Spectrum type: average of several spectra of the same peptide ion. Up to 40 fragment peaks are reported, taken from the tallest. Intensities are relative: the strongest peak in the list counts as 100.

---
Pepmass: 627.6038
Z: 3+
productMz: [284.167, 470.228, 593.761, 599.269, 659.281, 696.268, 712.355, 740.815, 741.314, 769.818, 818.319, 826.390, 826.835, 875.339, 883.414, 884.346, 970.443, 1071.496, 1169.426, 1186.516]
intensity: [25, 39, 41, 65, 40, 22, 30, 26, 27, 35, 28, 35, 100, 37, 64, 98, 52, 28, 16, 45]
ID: LDN(+0.98)GYMDTSGNLEGEHK, probability 99%
Elemental formula: C77H117N21O32S | Matched intensity: 93% | Bond coverage: 13 of 16
What each peak is: 284.167 y2; 470.228 y4; 599.269 y5; 712.355 y6; 826.390 y7; 883.414 y8; 970.443 y9; 1071.496 y10; 1186.516 y11; 593.761 y11^2+; 659.281 y12^2+; 740.815 y13^2+; 826.835 y15^2+; 884.346 y16^2+; 1169.426 b11; 818.319 y15-NH3^2+; 875.339 y16-H2O^2+; 741.314 y13^2+ 13C

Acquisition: Source species: Zea mays. Fragmentation mode: CID.